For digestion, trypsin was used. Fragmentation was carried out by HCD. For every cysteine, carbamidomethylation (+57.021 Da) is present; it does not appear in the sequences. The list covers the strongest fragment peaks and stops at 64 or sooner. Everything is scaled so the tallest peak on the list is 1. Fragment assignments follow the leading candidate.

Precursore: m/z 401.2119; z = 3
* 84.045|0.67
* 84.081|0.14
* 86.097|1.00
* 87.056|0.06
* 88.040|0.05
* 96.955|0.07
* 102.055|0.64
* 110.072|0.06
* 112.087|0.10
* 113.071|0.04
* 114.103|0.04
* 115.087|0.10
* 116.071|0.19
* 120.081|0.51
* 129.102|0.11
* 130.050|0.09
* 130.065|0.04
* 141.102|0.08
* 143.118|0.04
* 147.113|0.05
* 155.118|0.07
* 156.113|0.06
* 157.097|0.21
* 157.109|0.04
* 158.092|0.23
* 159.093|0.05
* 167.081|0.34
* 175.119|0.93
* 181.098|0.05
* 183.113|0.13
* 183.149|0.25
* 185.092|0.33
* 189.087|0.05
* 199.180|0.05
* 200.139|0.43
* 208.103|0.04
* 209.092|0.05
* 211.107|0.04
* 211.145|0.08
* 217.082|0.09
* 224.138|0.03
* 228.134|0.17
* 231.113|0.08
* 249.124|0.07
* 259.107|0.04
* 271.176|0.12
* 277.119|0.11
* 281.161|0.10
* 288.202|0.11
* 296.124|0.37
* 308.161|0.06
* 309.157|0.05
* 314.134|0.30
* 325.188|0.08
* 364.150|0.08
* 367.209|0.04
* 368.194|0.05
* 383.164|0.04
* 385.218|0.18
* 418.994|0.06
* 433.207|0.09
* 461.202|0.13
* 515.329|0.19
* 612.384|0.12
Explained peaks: {"175.119": "y1 +R", "288.202": "y2 +L", "515.329": "y4 +IN", "612.384": "y5 +P", "185.092": "b2 +PS", "314.134": "b3 +E", "461.202": "b4 +F", "157.109": "y1-H2O", "158.092": "y1-NH3", "271.176": "y2-NH3", "385.218": "y3-NH3", "167.081": "b2-H2O", "296.124": "b3-H2O", "157.097": "a2", "433.207": "a4", "183.149": "int(PI-CO)", "189.087": "int(SE-CO)", "200.139": "int(IN-CO)", "211.145": "int(PI)", "217.082": "int(SE)", "228.134": "int(IN)", "249.124": "int(EF-CO)", "259.107": "int(EF-H2O)", "277.119": "int(EF)", "325.188": "int(PIN)", "364.150": "int(SEF)", "84.045": "immonium E-H2O", "86.097": "immonium L/I", "87.056": "immonium N", "102.055": "immonium E", "112.087": "immonium R-NH3", "120.081": "immonium F"}
Proposed sequence: PSEFEPINLR
ID confidence: 0.99
Mods: none
Calculated monoisotopic mass: 1200.6139 Da
Cleavages seen: 7 of 9
Termini: one end was not made by the enzyme